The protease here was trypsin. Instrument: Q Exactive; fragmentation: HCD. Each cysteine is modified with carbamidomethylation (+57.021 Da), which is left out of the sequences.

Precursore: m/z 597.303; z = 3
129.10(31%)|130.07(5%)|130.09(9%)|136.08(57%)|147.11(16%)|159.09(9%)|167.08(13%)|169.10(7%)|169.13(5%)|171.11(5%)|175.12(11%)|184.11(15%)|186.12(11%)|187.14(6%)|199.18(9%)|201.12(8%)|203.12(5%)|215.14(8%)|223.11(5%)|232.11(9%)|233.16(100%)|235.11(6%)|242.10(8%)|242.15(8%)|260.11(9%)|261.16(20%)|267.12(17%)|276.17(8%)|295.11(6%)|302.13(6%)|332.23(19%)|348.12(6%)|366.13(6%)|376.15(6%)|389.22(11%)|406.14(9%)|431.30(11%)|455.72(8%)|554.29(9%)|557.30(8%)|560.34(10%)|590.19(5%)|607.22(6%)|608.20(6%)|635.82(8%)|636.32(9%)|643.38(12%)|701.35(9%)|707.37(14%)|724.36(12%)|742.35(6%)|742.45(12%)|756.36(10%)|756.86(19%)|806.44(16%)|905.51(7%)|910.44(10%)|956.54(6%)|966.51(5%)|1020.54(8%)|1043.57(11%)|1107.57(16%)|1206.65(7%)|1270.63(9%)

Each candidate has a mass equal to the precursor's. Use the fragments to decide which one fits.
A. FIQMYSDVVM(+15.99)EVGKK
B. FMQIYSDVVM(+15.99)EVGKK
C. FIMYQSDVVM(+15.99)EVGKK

A fits best. Tally of matched b and y ions: 14 for A, 12 for B and 11 for C.

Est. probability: 0.99
Peaks accounted for:
y1-H2O: 129.10
y1-NH3: 130.09
Y immonium: 136.08
y1: 147.11
internal GK: 186.12
internal QM-CO: 232.11
a2: 233.16
internal IQ: 242.15
internal QM: 260.11
b2: 261.16
internal MY-CO: 267.12
internal MY: 295.11
internal SDV: 302.13
y3: 332.23
internal YSD-H2O: 348.12
internal YSD: 366.13
internal VM(+15.99)E: 376.15
b3: 389.22
y4: 431.30
y10++: 554.29
y5: 560.34
y11++: 635.82
y11++ 13C: 636.32
y6-CH4SO: 643.38
y6: 707.37
y7-CH4SO: 742.45
y13-H2O++: 756.36
y13-NH3++: 756.86
y7: 806.44
y8: 905.51
y9-CH4SO: 956.54
y9: 1020.54
y10-CH4SO: 1043.57
y10: 1107.57
y11: 1270.63